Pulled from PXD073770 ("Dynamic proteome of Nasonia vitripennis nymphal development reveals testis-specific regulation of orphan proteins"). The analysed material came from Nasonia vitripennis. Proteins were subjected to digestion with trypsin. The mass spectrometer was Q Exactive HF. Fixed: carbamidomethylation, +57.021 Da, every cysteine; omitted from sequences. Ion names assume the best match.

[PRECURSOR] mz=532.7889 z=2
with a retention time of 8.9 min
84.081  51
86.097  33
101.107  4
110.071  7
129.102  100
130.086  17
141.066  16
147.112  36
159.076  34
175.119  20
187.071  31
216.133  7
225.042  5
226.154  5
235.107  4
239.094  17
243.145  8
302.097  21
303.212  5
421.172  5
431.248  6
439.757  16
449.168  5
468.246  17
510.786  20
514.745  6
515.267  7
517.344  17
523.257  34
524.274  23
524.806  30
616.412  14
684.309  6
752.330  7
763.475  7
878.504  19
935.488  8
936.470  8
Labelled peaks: 147.11 -> y1 +K, 517.34 -> y4 +NKK, 616.41 -> y5 +V, 763.48 -> y6 +F, 878.50 -> y7 +D, 439.76 -> y7++, 187.07 -> b2 +GE, 302.10 -> b3 +D, 449.17 -> b4 +F, 129.10 -> y1-H2O, 130.09 -> y1-NH3, 431.25 -> y7-NH3++, 159.08 -> a2, 421.17 -> a4, 524.27 -> precursor-NH3++, 84.08 -> imm. K-NH3, 101.11 -> imm. K
First choice: GEDFVNKKK
Match probability: 99%
Error: -2.8 ppm
Matched intensity: 60%
Backbone bonds with an ion: 5 of 8
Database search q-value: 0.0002
Protein's organism: Nasonia vitripennis
Order not fixed by the main ion series: G1-E2, N6-K8